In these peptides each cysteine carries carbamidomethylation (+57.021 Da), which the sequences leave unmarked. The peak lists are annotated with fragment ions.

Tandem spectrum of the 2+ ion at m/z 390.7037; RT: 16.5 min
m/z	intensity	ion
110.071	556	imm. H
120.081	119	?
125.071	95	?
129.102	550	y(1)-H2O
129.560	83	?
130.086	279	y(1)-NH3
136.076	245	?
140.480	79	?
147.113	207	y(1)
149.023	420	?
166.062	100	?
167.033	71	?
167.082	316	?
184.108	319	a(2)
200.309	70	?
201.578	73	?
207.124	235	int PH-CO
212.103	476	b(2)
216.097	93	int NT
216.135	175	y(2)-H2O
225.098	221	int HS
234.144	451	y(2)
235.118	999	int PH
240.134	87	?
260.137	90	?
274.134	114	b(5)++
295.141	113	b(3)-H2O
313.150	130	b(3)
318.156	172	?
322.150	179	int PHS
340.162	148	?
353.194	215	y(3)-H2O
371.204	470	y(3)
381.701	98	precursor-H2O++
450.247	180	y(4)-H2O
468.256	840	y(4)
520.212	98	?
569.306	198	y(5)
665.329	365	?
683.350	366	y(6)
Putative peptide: PNTPHSK (prob. 99%)
Calculated mass: 779.3926 Da | Share of listed intensity explained: 74% | Cleavages seen: 6 of 6 | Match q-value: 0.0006 | Neutral mass: 779.393 Da | Termini: one end was not made by the enzyme | Stretches of unproven order: none

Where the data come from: Protease: trypsin. MS2 spectra: HCD, acquired on Orbitrap Exploris 240.